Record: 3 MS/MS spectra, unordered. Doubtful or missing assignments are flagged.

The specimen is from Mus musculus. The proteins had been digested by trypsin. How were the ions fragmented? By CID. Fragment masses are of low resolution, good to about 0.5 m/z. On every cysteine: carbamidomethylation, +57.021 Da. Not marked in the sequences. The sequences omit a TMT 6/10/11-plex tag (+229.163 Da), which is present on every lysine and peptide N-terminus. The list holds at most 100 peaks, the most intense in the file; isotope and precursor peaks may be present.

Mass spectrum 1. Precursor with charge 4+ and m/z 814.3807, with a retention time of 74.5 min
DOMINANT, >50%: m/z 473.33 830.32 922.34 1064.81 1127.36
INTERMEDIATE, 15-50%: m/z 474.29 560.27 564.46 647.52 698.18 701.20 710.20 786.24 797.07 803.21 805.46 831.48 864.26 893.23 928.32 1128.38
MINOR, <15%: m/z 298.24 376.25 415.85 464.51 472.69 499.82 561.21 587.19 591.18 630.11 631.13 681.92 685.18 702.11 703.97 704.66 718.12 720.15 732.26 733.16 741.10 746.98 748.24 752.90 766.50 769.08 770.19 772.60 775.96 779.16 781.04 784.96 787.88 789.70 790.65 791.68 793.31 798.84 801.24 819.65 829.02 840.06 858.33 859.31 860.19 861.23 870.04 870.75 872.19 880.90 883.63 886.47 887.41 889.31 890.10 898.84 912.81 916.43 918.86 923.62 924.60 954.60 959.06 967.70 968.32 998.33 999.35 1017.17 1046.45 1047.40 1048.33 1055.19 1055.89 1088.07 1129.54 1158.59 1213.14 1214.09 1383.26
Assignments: 376.25 y1; 473.33 y2; 474.29 y2 M+1; 499.82 b8++; 560.27 y3; 561.21 y3 M+1; 564.46 b9++; 701.20 b5; 702.11 b5 M+1; 748.24 y5; 830.32 b6; 831.48 b6 M+1; 922.34 y7; 998.33 b8; 999.35 b8 M+1; 1064.81 y20++; 1127.36 b9; 1128.38 b9 M+1; 1213.14 y23++
What it could be:
1) EAAEAEPAEPSS[Phospho]PAAEAEGASASSTSSPK (0.80)
2) EAAEAEPAEPS[Phospho]SPAAEAEGASASSTSSPK (0.15)

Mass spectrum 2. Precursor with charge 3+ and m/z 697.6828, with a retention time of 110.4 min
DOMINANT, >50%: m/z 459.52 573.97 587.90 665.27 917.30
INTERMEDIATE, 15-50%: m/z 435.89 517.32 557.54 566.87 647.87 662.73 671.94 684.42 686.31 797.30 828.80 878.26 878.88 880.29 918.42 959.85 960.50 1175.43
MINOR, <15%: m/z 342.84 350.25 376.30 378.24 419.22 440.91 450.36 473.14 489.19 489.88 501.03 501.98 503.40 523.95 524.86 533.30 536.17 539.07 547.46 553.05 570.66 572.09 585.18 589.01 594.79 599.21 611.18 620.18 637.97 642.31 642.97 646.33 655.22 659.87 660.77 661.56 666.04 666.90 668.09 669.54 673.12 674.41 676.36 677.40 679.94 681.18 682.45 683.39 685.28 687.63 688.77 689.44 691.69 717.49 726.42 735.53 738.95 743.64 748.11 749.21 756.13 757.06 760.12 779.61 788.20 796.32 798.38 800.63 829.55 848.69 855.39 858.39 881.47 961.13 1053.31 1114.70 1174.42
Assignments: 419.22 y3; 459.52 y8++; 533.30 y4; 557.54 y10++; 587.90 b8++; 647.87 y11++; 662.73 b10-H2O++; 665.27 parent-H3PO4+++; 671.94 b10++; 684.42 b4; 685.28 b4 M+1; 691.69 parent-H2O+++; 749.21 y6; 797.30 b5; 798.38 b5 M+1; 880.29 b6-H3PO4; 881.47 b6-H3PO4 M+1; 917.30 y8; 918.42 y8 M+1; 1174.42 b8
What it could be:
1) EDPLLT[Phospho]PVPASENPFR (0.90)
Monoisotopic mass: 2090.0288 Da | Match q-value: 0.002 | Residues the ladder does not order: E1-L4, P7-V8, P9-A10, S11-E12, P14-R16

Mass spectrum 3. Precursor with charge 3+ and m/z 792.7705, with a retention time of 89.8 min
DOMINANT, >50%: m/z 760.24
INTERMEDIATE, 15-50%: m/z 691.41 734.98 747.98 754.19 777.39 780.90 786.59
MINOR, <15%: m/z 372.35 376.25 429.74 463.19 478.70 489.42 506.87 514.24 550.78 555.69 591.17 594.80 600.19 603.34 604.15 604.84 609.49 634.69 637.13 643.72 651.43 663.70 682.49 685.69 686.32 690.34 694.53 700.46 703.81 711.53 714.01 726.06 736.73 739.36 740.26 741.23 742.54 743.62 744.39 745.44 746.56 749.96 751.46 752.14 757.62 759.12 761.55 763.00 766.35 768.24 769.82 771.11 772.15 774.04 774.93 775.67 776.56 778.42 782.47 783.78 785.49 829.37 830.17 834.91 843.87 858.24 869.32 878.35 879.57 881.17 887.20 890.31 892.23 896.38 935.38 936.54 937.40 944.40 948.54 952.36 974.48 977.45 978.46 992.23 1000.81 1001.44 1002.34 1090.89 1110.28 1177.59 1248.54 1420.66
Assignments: 372.35 b3-H3PO4++; 376.25 y1; 429.74 b4-H3PO4++; 478.70 b4++; 603.34 y3; 604.15 y3 M+1; 651.43 b9-H3PO4++; 690.34 y4; 691.41 b9-H2O++; 700.46 b9++; 734.98 b10-H2O++; 751.46 b11-H3PO4++; 760.24 parent-H3PO4+++; 777.39 y5; 778.42 y5 M+1; 834.91 b12-H2O++; 944.40 b14++; 977.45 y7; 978.46 y7 M+1; 1177.59 y9
What it could be:
1) SKS[Phospho]DATASISLSSNLK (0.65)
2) S[Phospho]KSDATASISLSSNLK (0.30)